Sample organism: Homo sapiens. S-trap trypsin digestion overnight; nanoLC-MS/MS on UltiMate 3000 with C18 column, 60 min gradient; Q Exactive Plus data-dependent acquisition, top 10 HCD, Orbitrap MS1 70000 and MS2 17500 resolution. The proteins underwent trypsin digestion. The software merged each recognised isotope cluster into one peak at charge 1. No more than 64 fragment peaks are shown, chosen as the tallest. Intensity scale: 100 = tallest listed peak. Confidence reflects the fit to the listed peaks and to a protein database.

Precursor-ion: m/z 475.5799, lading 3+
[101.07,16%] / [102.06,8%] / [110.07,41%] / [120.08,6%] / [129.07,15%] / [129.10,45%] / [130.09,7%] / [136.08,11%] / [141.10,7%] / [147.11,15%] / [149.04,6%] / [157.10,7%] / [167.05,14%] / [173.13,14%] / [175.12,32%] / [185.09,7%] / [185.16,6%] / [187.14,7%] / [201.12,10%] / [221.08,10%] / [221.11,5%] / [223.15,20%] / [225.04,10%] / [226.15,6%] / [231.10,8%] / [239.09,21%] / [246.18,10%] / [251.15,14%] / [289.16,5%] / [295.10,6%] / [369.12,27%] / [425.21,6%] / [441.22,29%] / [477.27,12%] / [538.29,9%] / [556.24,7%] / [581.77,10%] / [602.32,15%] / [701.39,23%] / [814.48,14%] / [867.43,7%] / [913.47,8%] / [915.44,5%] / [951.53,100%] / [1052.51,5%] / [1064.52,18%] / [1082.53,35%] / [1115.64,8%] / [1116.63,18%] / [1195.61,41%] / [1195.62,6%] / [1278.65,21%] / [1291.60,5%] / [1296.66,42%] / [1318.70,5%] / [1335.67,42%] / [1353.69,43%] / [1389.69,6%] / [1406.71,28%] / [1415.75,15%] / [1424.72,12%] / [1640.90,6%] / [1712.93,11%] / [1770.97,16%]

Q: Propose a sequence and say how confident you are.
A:
* AGTLQRELDHER | 0.99

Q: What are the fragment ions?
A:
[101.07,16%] a2 / [102.06,8%] imm E / [110.07,41%] imm H / [120.08,6%] unassigned / [129.07,15%] b2 / [129.10,45%] unassigned / [130.09,7%] unassigned / [136.08,11%] unassigned / [141.10,7%] unassigned / [147.11,15%] unassigned / [149.04,6%] unassigned / [157.10,7%] unassigned / [167.05,14%] unassigned / [173.13,14%] unassigned / [175.12,32%] y1 / [185.09,7%] unassigned / [185.16,6%] unassigned / [187.14,7%] unassigned / [201.12,10%] unassigned / [221.08,10%] unassigned / [221.11,5%] y3^2+ / [223.15,20%] unassigned / [225.04,10%] unassigned / [226.15,6%] unassigned / [231.10,8%] unassigned / [239.09,21%] unassigned / [246.18,10%] unassigned / [251.15,14%] unassigned / [289.16,5%] unassigned / [295.10,6%] unassigned / [369.12,27%] unassigned / [425.21,6%] unassigned / [441.22,29%] y3 / [477.27,12%] unassigned / [538.29,9%] unassigned / [556.24,7%] y4 / [581.77,10%] unassigned / [602.32,15%] unassigned / [701.39,23%] unassigned / [814.48,14%] unassigned / [867.43,7%] unassigned / [913.47,8%] unassigned / [915.44,5%] unassigned / [951.53,100%] unassigned / [1052.51,5%] unassigned / [1064.52,18%] y8-18 / [1082.53,35%] y8 / [1115.64,8%] unassigned / [1116.63,18%] unassigned / [1195.61,41%] y9 / [1195.62,6%] unassigned / [1278.65,21%] y10-18 / [1291.60,5%] unassigned / [1296.66,42%] y10 / [1318.70,5%] unassigned / [1335.67,42%] y11-18 / [1353.69,43%] y11 / [1389.69,6%] unassigned / [1406.71,28%] unassigned / [1415.75,15%] unassigned / [1424.72,12%] precursor / [1640.90,6%] unassigned / [1712.93,11%] unassigned / [1770.97,16%] unassigned

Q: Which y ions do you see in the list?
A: y1, y3, y4, y8, y9, y10 and y11.

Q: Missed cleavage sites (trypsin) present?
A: 1 missed, following R6.